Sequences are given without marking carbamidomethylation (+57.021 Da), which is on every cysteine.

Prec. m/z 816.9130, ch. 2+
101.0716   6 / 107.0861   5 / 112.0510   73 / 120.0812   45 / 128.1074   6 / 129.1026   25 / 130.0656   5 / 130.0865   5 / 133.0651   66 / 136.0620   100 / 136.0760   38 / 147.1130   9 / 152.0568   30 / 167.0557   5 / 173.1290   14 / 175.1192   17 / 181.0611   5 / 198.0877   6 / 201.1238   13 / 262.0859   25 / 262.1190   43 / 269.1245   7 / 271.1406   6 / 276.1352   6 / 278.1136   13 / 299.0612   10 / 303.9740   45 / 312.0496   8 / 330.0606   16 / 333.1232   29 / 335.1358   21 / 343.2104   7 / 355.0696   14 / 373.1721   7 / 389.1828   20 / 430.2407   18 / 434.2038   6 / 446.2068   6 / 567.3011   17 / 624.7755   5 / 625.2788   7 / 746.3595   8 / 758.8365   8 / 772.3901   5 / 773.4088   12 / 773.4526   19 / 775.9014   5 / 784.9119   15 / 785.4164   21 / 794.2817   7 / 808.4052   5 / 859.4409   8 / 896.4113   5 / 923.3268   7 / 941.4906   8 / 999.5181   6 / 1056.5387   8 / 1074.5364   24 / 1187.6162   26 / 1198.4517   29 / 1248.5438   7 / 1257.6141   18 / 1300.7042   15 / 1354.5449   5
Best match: unassigned
Measured neutral mass: 1631.811 Da

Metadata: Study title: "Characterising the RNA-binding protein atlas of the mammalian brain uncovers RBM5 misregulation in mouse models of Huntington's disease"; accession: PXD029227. Sample from Mus musculus. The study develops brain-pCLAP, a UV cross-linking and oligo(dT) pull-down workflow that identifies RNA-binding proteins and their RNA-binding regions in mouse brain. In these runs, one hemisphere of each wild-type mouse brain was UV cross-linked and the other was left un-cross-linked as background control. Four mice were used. The sample: material: brain hemisphere dissociated cells; genotype: wild type (R6/2 littermate); treatment: UV cross-linked (254 nm); extract: oligo(dT) pull-down of RNA-bound peptides; method: Q Exactive HF, C18 nanoLC, DDA. The sample was digested using trypsin. Fragmentation method: HCD.